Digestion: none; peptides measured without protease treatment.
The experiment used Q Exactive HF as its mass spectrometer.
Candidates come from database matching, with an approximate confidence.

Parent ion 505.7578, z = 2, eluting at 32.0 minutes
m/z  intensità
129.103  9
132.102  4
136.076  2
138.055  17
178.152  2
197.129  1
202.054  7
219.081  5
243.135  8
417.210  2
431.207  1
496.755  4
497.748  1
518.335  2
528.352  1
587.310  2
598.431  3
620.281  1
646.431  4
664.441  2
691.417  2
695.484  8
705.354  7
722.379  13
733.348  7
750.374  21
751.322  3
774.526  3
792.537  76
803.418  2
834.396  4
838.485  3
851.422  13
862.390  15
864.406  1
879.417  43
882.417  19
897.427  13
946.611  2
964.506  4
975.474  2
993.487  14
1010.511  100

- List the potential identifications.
  KMRNGYEL
Chance of being right: 95%

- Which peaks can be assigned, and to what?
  {"y1": 132.102, "y7": 882.417, "b5": 587.310, "b6": 750.374, "b7": 879.417, "y2-H2O": 243.135, "y7-H2O": 864.406, "b6-NH3": 733.348, "b7-NH3": 862.390, "b7-H2O^2+": 431.207, "a6": 722.379, "a7": 851.422, "p-H2O^2+": 496.755, "p": 1010.511, "imm Y": 136.076}

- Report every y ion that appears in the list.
  y1 and y7.